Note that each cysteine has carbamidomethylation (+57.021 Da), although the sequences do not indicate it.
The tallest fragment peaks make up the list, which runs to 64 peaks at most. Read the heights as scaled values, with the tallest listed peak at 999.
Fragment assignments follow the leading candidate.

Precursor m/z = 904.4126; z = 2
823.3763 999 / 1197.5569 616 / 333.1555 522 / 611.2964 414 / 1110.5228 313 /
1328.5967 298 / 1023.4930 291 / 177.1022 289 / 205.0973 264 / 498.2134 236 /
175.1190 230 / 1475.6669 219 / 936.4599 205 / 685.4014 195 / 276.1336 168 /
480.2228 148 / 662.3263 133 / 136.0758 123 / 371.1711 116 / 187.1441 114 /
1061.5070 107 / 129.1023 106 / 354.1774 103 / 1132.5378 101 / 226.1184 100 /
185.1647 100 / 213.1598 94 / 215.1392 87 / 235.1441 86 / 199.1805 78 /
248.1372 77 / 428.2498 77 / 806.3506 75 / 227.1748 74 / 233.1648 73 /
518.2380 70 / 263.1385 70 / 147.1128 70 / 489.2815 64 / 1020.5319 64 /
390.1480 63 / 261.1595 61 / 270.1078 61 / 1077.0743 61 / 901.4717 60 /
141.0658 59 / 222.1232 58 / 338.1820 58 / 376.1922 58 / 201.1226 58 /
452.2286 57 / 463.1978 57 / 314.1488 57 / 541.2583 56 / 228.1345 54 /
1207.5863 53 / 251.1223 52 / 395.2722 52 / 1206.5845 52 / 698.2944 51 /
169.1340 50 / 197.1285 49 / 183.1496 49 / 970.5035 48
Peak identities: 175.1190: y1, 338.1820: y2, 498.2134: y3, 611.2964: y4, 823.3763: y6, 936.4599: y7, 1023.4930: y8, 1110.5228: y9, 1197.5569: y10, 1328.5967: y11, 1475.6669: y12, 205.0973: b2, 333.1555: b3, 480.2228: b4, 698.2944: b6, 806.3506: y6-NH3, 463.1978: b4-NH3, 177.1022: a2, 452.2286: a4, 201.1226: SL internal, 248.1372: FQ-CO internal, 276.1336: FQ internal, 136.0758: immonium Y
Best hit: GFQFMSSSLPDICYR
Confidence: 99%
Modified residues: only the fixed ones; Mass error: +2.1 ppm; Intensity explained: 65%; Bonds covered: 12 of 14; Protein's organism: Taeniopygia guttata; Neutral mass: 1806.811 Da; Stretches of unproven order: G1-F2, P10-D11

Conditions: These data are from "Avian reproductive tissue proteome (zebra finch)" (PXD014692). The sample comes from Taeniopygia guttata. The study characterises the germline-restricted chromosome (GRC) of the zebra finch and tests whether GRC-linked gene paralogs are translated. Testes from seven males and ovaries from two females were analysed by gel-fractionated shotgun proteomics, searching for peptides specific to GRC-linked versus autosomal paralogs. Sample conditions: run type: fraction series; extract: RIPA buffer protein extract, SDS-PAGE in-gel tryptic digest. Proteins were digested with trypsin. The spectra come from Q Exactive, and fragmentation was by HCD.